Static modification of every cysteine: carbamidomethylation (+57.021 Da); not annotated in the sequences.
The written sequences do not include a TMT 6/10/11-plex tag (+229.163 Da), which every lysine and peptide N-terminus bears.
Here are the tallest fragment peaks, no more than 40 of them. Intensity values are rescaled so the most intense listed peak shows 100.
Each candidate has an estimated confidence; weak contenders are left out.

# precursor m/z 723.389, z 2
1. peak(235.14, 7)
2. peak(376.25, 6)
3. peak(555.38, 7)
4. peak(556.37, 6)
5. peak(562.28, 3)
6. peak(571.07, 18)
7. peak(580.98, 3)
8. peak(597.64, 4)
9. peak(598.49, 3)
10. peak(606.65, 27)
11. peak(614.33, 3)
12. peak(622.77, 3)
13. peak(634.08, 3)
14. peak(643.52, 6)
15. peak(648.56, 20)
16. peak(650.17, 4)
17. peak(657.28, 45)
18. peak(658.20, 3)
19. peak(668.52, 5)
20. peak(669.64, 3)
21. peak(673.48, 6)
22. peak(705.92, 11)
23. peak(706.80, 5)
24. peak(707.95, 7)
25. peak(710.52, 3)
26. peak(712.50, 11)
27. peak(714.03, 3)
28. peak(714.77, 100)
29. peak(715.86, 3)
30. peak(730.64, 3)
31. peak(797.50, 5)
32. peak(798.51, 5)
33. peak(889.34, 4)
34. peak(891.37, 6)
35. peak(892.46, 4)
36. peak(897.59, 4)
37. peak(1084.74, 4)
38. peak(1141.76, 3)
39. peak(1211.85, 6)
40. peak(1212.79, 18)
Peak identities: 235.14 -> y2 | 891.37 -> y9 | 555.38 -> b3 | 668.52 -> b4 | 797.50 -> b5 | 714.77 -> precursor-H2O++ | 892.46 -> y9 iso1
Best candidate: LLVLEDGNGATD
Probability correct: 0.70
Next best: another sequence or form (0.30)

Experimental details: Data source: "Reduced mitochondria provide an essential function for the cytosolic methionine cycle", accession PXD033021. The sample is from Paratrimastix pyriformis. The proteins had been digested by trypsin. Spectra from Orbitrap Fusion, fragmentation method CID. Fragment masses are of low resolution, good to about 0.5 m/z.